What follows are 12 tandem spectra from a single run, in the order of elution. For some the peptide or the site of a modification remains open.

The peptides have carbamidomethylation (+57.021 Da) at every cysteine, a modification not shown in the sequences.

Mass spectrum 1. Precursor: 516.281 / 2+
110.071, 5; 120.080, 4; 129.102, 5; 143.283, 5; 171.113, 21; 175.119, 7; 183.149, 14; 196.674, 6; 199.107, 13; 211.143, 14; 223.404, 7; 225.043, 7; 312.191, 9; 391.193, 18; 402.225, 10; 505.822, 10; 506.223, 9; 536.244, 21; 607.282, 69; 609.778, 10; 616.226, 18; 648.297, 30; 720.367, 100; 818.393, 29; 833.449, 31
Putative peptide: TPIIAGNW(diox)K (prob. 85%) / something else (prob. 15%)
PTMs: dioxidation on W8 | Calculated mass: 1030.5447 Da | Bonds covered: 4 of 8 | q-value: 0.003 | Stretches of unproven order: T1-P2, G6-K9
Peak assignments:
110.071, 5 = unassigned; 120.080, 4 = unassigned; 129.102, 5 = y1-H2O; 143.283, 5 = unassigned; 171.113, 21 = a2; 175.119, 7 = unassigned; 183.149, 14 = int PI-CO; 196.674, 6 = unassigned; 199.107, 13 = b2; 211.143, 14 = int PI; 223.404, 7 = unassigned; 225.043, 7 = unassigned; 312.191, 9 = b3; 391.193, 18 = unassigned; 402.225, 10 = unassigned; 505.822, 10 = unassigned; 506.223, 9 = unassigned; 536.244, 21 = y4; 607.282, 69 = y5; 609.778, 10 = unassigned; 616.226, 18 = unassigned; 648.297, 30 = unassigned; 720.367, 100 = y6; 818.393, 29 = unassigned; 833.449, 31 = y7

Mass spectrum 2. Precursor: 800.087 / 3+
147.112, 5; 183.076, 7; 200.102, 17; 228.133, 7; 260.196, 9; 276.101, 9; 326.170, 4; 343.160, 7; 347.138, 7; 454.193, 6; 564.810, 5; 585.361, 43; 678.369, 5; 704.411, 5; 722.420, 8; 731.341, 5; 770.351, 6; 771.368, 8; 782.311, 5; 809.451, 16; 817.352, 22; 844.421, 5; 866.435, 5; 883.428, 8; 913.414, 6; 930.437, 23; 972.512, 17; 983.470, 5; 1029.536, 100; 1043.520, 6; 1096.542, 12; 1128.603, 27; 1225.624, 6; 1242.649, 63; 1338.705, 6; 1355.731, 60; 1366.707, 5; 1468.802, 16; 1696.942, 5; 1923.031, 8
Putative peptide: AQM(ox)QGK(ac)DLILNVGYSHPVEIK (prob. 90%)
PTMs: oxidation on M3 and acetylation on K6 | Calculated mass: 2397.2362 Da | Bonds covered: 15 of 20 | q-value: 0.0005 | Protein: Large ribosomal subunit protein uL6 (rplF, Q99S36) | Position in protein: 96-116 | Stretches of unproven order: A1-Q2, Q4-K6, P17-E19
Peak assignments:
147.112, 5 = y1; 183.076, 7 = b2-NH3; 200.102, 17 = b2; 228.133, 7 = int GK(ac); 260.196, 9 = y2; 276.101, 9 = int QM(ox); 326.170, 4 = int PVE; 343.160, 7 = int GK(ac)D; 347.138, 7 = b3; 454.193, 6 = unassigned; 564.810, 5 = y10++; 585.361, 43 = y5; 678.369, 5 = y12++; 704.411, 5 = y6-H2O; 722.420, 8 = y6; 731.341, 5 = unassigned; 770.351, 6 = unassigned; 771.368, 8 = unassigned; 782.311, 5 = unassigned; 809.451, 16 = y7; 817.352, 22 = b7; 844.421, 5 = unassigned; 866.435, 5 = b8-CH4SO; 883.428, 8 = unassigned; 913.414, 6 = b8-NH3; 930.437, 23 = b8; 972.512, 17 = y8; 983.470, 5 = unassigned; 1029.536, 100 = y9; 1043.520, 6 = b9; 1096.542, 12 = unassigned; 1128.603, 27 = y10; 1225.624, 6 = y11-NH3; 1242.649, 63 = y11; 1338.705, 6 = y12-NH3; 1355.731, 60 = y12; 1366.707, 5 = unassigned; 1468.802, 16 = y13; 1696.942, 5 = y15; 1923.031, 8 = unassigned

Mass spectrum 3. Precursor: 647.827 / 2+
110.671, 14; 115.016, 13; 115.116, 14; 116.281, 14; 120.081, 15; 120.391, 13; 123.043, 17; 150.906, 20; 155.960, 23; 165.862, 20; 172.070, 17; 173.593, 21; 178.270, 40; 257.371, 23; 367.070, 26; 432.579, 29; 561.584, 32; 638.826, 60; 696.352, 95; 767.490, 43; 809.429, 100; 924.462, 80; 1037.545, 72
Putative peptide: QELDLFTCLR (prob. 90%)
PTMs: only the fixed ones | Calculated mass: 1293.6387 Da | Bonds covered: 4 of 9 | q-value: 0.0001 | Protein: Isocitrate dehydrogenase [NADP] (icd, P65099) | Position in protein: 110-119 | Stretches of unproven order: Q1-E2, F6-R10
Peak assignments:
110.671, 14 = unassigned; 115.016, 13 = unassigned; 115.116, 14 = unassigned; 116.281, 14 = unassigned; 120.081, 15 = imm. F; 120.391, 13 = unassigned; 123.043, 17 = unassigned; 150.906, 20 = unassigned; 155.960, 23 = unassigned; 165.862, 20 = unassigned; 172.070, 17 = unassigned; 173.593, 21 = unassigned; 178.270, 40 = unassigned; 257.371, 23 = unassigned; 367.070, 26 = unassigned; 432.579, 29 = unassigned; 561.584, 32 = unassigned; 638.826, 60 = parent-H2O++; 696.352, 95 = y5; 767.490, 43 = unassigned; 809.429, 100 = y6; 924.462, 80 = y7; 1037.545, 72 = y8

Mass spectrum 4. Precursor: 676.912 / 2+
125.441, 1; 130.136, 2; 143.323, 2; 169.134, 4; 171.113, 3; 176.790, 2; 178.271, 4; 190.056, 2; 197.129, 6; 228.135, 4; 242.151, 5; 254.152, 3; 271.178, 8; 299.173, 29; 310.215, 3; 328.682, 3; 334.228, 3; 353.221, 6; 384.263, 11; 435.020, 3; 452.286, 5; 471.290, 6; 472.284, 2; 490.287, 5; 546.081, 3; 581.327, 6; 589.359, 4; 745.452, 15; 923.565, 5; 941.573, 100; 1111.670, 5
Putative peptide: GAIGIPVGVVETLK (prob. 90%)
PTMs: none | Calculated mass: 1351.8075 Da | Bonds covered: 6 of 13 | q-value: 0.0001 | Termini: one end was not made by the enzyme | Stretches of unproven order: G1-I3, P6-V7, G8-V9, E11-K14
Peak assignments:
125.441, 1 = unassigned; 130.136, 2 = unassigned; 143.323, 2 = unassigned; 169.134, 4 = int PV-CO; 171.113, 3 = int IG; 176.790, 2 = unassigned; 178.271, 4 = unassigned; 190.056, 2 = unassigned; 197.129, 6 = int PV; 228.135, 4 = unassigned; 242.151, 5 = b3; 254.152, 3 = int PVG; 271.178, 8 = a4; 299.173, 29 = b4; 310.215, 3 = int IPV; 328.682, 3 = unassigned; 334.228, 3 = unassigned; 353.221, 6 = int PVGV; 384.263, 11 = unassigned; 435.020, 3 = unassigned; 452.286, 5 = int PVGVV; 471.290, 6 = y9++; 472.284, 2 = y4-H2O; 490.287, 5 = y4; 546.081, 3 = unassigned; 581.327, 6 = unassigned; 589.359, 4 = y5; 745.452, 15 = y7; 923.565, 5 = y9-H2O; 941.573, 100 = y9; 1111.670, 5 = y11

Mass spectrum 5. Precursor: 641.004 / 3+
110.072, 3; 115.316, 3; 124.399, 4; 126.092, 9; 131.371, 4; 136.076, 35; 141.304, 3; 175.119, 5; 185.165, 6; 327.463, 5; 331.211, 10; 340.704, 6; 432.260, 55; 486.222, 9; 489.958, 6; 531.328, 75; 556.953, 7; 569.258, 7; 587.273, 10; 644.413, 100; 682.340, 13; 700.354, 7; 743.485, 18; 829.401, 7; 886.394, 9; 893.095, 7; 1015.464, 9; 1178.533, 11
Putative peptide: (ac)-GEEKTIEADYVLVTVGR (prob. 55%) / GEEK(ac)TIEADYVLVTVGR (prob. 35%)
These differ only in where the modification sits.
Peak assignments, taking the likeliest candidate:
110.072, 3 = unassigned; 115.316, 3 = unassigned; 124.399, 4 = unassigned; 126.092, 9 = unassigned; 131.371, 4 = unassigned; 136.076, 35 = imm. Y; 141.304, 3 = unassigned; 175.119, 5 = y1; 185.165, 6 = unassigned; 327.463, 5 = unassigned; 331.211, 10 = y3; 340.704, 6 = unassigned; 432.260, 55 = y4; 486.222, 9 = b4; 489.958, 6 = unassigned; 531.328, 75 = y5; 556.953, 7 = unassigned; 569.258, 7 = b5-H2O; 587.273, 10 = b5; 644.413, 100 = y6; 682.340, 13 = b6-H2O; 700.354, 7 = b6; 743.485, 18 = y7; 829.401, 7 = b7; 886.394, 9 = unassigned; 893.095, 7 = unassigned; 1015.464, 9 = b9; 1178.533, 11 = b10

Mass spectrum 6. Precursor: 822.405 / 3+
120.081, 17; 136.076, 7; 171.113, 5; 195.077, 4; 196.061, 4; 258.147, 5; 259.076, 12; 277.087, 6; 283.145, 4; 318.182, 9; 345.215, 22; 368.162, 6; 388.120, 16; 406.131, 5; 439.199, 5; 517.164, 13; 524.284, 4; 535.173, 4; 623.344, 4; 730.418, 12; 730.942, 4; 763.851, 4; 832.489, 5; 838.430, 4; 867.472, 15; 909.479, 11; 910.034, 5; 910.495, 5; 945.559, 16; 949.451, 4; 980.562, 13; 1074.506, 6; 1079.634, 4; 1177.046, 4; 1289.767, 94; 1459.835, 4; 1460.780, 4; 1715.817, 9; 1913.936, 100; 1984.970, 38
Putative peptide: LGFYAPTAGQEASQLASQYALEK plus a sodium ion in place of a proton (+21.982 Da), site not determined (prob. 40%) / something else (prob. 60%)
Peak assignments:
120.081, 17 = imm. F; 136.076, 7 = imm. Y; 171.113, 5 = b2; 195.077, 4 = unassigned; 196.061, 4 = unassigned; 258.147, 5 = y2-H2O; 259.076, 12 = unassigned; 277.087, 6 = unassigned; 283.145, 4 = unassigned; 318.182, 9 = b3; 345.215, 22 = unassigned; 368.162, 6 = int GFY; 388.120, 16 = unassigned; 406.131, 5 = unassigned; 439.199, 5 = int GFYA; 517.164, 13 = unassigned; 524.284, 4 = unassigned; 535.173, 4 = unassigned; 623.344, 4 = y5; 730.418, 12 = unassigned; 730.942, 4 = unassigned; 763.851, 4 = unassigned; 832.489, 5 = unassigned; 838.430, 4 = y7; 867.472, 15 = unassigned; 909.479, 11 = y8; 910.034, 5 = unassigned; 910.495, 5 = unassigned; 945.559, 16 = unassigned; 949.451, 4 = unassigned; 980.562, 13 = unassigned; 1074.506, 6 = y20++; 1079.634, 4 = unassigned; 1177.046, 4 = unassigned; 1289.767, 94 = unassigned; 1459.835, 4 = unassigned; 1460.780, 4 = unassigned; 1715.817, 9 = y16; 1913.936, 100 = y18; 1984.970, 38 = y19

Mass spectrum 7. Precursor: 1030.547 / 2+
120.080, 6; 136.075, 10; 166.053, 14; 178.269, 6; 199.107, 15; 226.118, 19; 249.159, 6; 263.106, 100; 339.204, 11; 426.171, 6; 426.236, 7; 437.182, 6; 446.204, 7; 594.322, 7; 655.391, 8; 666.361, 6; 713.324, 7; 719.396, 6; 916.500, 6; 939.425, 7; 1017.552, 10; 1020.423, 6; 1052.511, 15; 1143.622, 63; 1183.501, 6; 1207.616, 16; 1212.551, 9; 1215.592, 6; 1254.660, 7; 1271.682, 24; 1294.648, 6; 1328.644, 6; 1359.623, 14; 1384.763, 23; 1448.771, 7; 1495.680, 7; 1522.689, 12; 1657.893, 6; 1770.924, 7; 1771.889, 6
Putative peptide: PQLSSVIQPLYDIGAVGM(ox)R (prob. 85%) / something else (prob. 15%)
PTMs: oxidation on M18 | Calculated mass: 2059.0772 Da | Bonds covered: 6 of 18 | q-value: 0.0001 | Protein: Catabolite control protein A (ccpA, P67655) | Position in protein: 282-300 | Stretches of unproven order: P1-Q2, S5-V6, I7-Q8, P9-D12, I13-R19
Peak assignments:
120.080, 6 = unassigned; 136.075, 10 = imm. Y; 166.053, 14 = unassigned; 178.269, 6 = unassigned; 199.107, 15 = unassigned; 226.118, 19 = b2; 249.159, 6 = unassigned; 263.106, 100 = unassigned; 339.204, 11 = b3; 426.171, 6 = unassigned; 426.236, 7 = b4; 437.182, 6 = unassigned; 446.204, 7 = unassigned; 594.322, 7 = b6-H2O; 655.391, 8 = y7-CH4SO; 666.361, 6 = unassigned; 713.324, 7 = unassigned; 719.396, 6 = y7; 916.500, 6 = unassigned; 939.425, 7 = unassigned; 1017.552, 10 = unassigned; 1020.423, 6 = unassigned; 1052.511, 15 = unassigned; 1143.622, 63 = y11-CH4SO; 1183.501, 6 = unassigned; 1207.616, 16 = y11; 1212.551, 9 = unassigned; 1215.592, 6 = unassigned; 1254.660, 7 = unassigned; 1271.682, 24 = y12-CH4SO; 1294.648, 6 = unassigned; 1328.644, 6 = unassigned; 1359.623, 14 = unassigned; 1384.763, 23 = y13-CH4SO; 1448.771, 7 = y13; 1495.680, 7 = unassigned; 1522.689, 12 = unassigned; 1657.893, 6 = y16-CH4SO; 1770.924, 7 = unassigned; 1771.889, 6 = unassigned

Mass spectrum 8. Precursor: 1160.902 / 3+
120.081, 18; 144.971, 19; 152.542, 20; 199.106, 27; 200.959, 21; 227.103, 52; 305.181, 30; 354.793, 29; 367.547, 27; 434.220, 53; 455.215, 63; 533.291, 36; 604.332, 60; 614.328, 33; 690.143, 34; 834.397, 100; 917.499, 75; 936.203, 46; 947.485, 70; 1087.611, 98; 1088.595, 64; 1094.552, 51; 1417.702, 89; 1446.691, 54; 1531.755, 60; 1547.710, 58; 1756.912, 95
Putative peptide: IKGDEQYIFGDCAINPELDSQGLAEIAVESAK (prob. 90%)
PTMs: only the fixed ones | Calculated mass: 3479.6766 Da | Bonds covered: 11 of 31 | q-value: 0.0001 | Protein: Phosphate acetyltransferase (pta, P65862) | Position in protein: 156-187 | Termini: one end was not made by the enzyme | Stretches of unproven order: I1-Y7, G10-N15, P16-L18, D19-Q21, G22-L23, A24-I26, S30-K32
Peak assignments:
120.081, 18 = imm. F; 144.971, 19 = unassigned; 152.542, 20 = unassigned; 199.106, 27 = b4-NH3++; 200.959, 21 = unassigned; 227.103, 52 = int PE; 305.181, 30 = y3; 354.793, 29 = unassigned; 367.547, 27 = unassigned; 434.220, 53 = y4; 455.215, 63 = int PELD; 533.291, 36 = y5; 604.332, 60 = y6; 614.328, 33 = unassigned; 690.143, 34 = unassigned; 834.397, 100 = b7; 917.499, 75 = y9; 936.203, 46 = unassigned; 947.485, 70 = b8; 1087.611, 98 = y11; 1088.595, 64 = unassigned; 1094.552, 51 = b9; 1417.702, 89 = y14; 1446.691, 54 = unassigned; 1531.755, 60 = unassigned; 1547.710, 58 = unassigned; 1756.912, 95 = y17

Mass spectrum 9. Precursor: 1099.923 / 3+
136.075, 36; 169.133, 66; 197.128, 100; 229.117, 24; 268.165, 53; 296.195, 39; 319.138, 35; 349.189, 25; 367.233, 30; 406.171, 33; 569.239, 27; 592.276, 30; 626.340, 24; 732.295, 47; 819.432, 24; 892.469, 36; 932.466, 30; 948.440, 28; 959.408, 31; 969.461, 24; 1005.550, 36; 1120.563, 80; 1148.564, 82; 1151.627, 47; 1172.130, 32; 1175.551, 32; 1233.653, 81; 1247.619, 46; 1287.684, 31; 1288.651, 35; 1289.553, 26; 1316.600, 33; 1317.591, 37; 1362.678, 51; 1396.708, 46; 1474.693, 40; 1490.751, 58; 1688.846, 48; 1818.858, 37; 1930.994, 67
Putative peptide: none found

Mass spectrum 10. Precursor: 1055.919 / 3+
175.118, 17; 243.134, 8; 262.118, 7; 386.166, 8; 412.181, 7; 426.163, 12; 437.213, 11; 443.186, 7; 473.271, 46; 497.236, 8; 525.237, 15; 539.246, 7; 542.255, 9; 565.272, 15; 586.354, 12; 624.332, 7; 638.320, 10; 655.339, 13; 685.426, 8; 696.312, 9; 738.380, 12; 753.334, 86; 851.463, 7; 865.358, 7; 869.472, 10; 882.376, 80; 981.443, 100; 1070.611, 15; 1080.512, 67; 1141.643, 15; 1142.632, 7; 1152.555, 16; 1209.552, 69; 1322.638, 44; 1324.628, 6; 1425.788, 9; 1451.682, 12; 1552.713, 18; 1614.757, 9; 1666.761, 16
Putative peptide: SVGADIVLITTNK(ac)DSAIGNLAGTNIVLPAGTK (prob. 25%) / something else (prob. 75%)
Peak assignments:
175.118, 17 = unassigned; 243.134, 8 = unassigned; 262.118, 7 = unassigned; 386.166, 8 = unassigned; 412.181, 7 = b5-H2O; 426.163, 12 = unassigned; 437.213, 11 = unassigned; 443.186, 7 = unassigned; 473.271, 46 = y5; 497.236, 8 = unassigned; 525.237, 15 = unassigned; 539.246, 7 = unassigned; 542.255, 9 = unassigned; 565.272, 15 = unassigned; 586.354, 12 = y6; 624.332, 7 = b7-H2O; 638.320, 10 = unassigned; 655.339, 13 = unassigned; 685.426, 8 = y7; 696.312, 9 = unassigned; 738.380, 12 = unassigned; 753.334, 86 = unassigned; 851.463, 7 = unassigned; 865.358, 7 = unassigned; 869.472, 10 = unassigned; 882.376, 80 = unassigned; 981.443, 100 = unassigned; 1070.611, 15 = b11; 1080.512, 67 = unassigned; 1141.643, 15 = y12; 1142.632, 7 = unassigned; 1152.555, 16 = unassigned; 1209.552, 69 = unassigned; 1322.638, 44 = unassigned; 1324.628, 6 = unassigned; 1425.788, 9 = y15; 1451.682, 12 = unassigned; 1552.713, 18 = unassigned; 1614.757, 9 = unassigned; 1666.761, 16 = unassigned

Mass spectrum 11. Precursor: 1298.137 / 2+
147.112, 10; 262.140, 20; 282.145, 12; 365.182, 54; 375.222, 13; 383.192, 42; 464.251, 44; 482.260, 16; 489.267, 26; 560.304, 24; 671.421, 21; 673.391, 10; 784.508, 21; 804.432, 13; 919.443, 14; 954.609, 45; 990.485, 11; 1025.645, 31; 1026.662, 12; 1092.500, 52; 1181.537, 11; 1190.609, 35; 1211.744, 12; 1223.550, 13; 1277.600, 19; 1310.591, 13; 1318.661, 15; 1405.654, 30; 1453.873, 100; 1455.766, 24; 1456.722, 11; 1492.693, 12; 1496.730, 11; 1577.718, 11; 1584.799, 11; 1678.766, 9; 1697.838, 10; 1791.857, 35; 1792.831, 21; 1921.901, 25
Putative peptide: LN(-nh3)ATVEGTELEHQSLADMIANLDK (prob. 70%) / something else (prob. 30%)
Peak assignments:
147.112, 10 = y1; 262.140, 20 = y2; 282.145, 12 = b3; 365.182, 54 = b4-H2O; 375.222, 13 = y3; 383.192, 42 = b4; 464.251, 44 = b5-H2O; 482.260, 16 = b5; 489.267, 26 = y4; 560.304, 24 = y5; 671.421, 21 = unassigned; 673.391, 10 = y6; 784.508, 21 = unassigned; 804.432, 13 = y7; 919.443, 14 = y8; 954.609, 45 = unassigned; 990.485, 11 = y9; 1025.645, 31 = unassigned; 1026.662, 12 = unassigned; 1092.500, 52 = unassigned; 1181.537, 11 = unassigned; 1190.609, 35 = y11; 1211.744, 12 = unassigned; 1223.550, 13 = unassigned; 1277.600, 19 = b12; 1310.591, 13 = unassigned; 1318.661, 15 = y12; 1405.654, 30 = b13; 1453.873, 100 = unassigned; 1455.766, 24 = unassigned; 1456.722, 11 = unassigned; 1492.693, 12 = b14; 1496.730, 11 = unassigned; 1577.718, 11 = unassigned; 1584.799, 11 = y14; 1678.766, 9 = unassigned; 1697.838, 10 = y15; 1791.857, 35 = b17; 1792.831, 21 = unassigned; 1921.901, 25 = unassigned

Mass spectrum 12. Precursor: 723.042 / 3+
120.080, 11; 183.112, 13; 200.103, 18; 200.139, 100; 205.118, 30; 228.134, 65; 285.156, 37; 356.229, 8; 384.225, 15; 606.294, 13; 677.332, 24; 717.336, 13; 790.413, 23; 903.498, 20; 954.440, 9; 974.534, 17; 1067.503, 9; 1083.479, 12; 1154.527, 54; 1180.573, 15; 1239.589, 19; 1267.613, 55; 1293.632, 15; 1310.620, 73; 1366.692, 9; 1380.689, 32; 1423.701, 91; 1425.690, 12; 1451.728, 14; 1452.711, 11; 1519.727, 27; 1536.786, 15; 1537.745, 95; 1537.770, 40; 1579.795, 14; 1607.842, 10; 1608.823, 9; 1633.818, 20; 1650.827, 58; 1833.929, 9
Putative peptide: NIGVSNFEPEHLEALLAQVS (prob. 85%) / something else (prob. 15%)
PTMs: none | Calculated mass: 2166.0957 Da | Bonds covered: 6 of 19 | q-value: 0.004 | Termini: one end was not made by the enzyme | Stretches of unproven order: N1-I2, S5-A14, L16-Q18, V19-S20
Peak assignments:
120.080, 11 = imm. F; 183.112, 13 = unassigned; 200.103, 18 = int AQ; 200.139, 100 = a2; 205.118, 30 = y2; 228.134, 65 = b2; 285.156, 37 = b3; 356.229, 8 = a4; 384.225, 15 = b4; 606.294, 13 = int PEHLE; 677.332, 24 = unassigned; 717.336, 13 = unassigned; 790.413, 23 = unassigned; 903.498, 20 = unassigned; 954.440, 9 = unassigned; 974.534, 17 = unassigned; 1067.503, 9 = unassigned; 1083.479, 12 = unassigned; 1154.527, 54 = unassigned; 1180.573, 15 = unassigned; 1239.589, 19 = unassigned; 1267.613, 55 = unassigned; 1293.632, 15 = unassigned; 1310.620, 73 = unassigned; 1366.692, 9 = unassigned; 1380.689, 32 = unassigned; 1423.701, 91 = unassigned; 1425.690, 12 = unassigned; 1451.728, 14 = unassigned; 1452.711, 11 = unassigned; 1519.727, 27 = b14-H2O; 1536.786, 15 = unassigned; 1537.745, 95 = b14; 1537.770, 40 = unassigned; 1579.795, 14 = unassigned; 1607.842, 10 = unassigned; 1608.823, 9 = unassigned; 1633.818, 20 = unassigned; 1650.827, 58 = b15; 1833.929, 9 = unassigned

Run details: This one is from Staphylococcus aureus. 100 µg protein reduced (DTT), alkylated (iodoacetamide), trypsin digested, C18 cleaned; 500 ng on 50 cm PepMap C18 nanoLC, 155 min gradient; Orbitrap Fusion Lumos DDA, HCD, MS1 120k, MS2 30k. The proteins were cleaved with trypsin. Acquisition instrument: Orbitrap Fusion Lumos.